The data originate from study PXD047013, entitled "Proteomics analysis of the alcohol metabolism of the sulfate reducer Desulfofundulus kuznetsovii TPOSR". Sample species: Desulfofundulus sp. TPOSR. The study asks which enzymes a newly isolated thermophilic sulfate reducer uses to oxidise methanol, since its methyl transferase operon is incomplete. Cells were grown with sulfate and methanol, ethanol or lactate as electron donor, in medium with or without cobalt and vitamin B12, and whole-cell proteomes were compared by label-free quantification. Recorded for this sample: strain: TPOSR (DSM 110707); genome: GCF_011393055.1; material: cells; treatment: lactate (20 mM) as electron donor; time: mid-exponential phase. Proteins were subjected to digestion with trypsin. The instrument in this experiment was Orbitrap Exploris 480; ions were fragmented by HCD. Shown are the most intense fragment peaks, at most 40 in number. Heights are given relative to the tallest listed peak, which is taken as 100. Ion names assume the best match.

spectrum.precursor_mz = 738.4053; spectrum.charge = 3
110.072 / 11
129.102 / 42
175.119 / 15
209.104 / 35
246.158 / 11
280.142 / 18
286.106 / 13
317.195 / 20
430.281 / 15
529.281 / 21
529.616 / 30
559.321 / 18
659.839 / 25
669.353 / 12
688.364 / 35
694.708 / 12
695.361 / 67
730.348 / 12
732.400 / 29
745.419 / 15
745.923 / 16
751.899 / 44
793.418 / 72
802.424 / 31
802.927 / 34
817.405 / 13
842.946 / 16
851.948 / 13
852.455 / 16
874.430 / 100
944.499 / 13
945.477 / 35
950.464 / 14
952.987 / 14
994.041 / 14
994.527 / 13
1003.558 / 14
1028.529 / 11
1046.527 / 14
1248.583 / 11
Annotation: 110.072 = imm. H; 209.104 = b2; 280.142 = b3; 732.400 = p-H2O(3+); 944.499 = y10; 994.041 = y20-H2O(2+); 994.527 = y20-NH3(2+); 1028.529 = b10
Assignment: AHAFSKSAVEKIEAAGGKAEVI
Estimated probability: 0.60
Close rivals: none found
Apparently also in the isolation window: HDKRFEHPTGIAITVSDTAGEEEIAAR (4+), giving 175.119 = y1; 246.158 = y2; 317.195 = y3; 559.321 = y5; 688.364 = y6; 817.405 = y7; 874.430 = y8; 950.464 = b7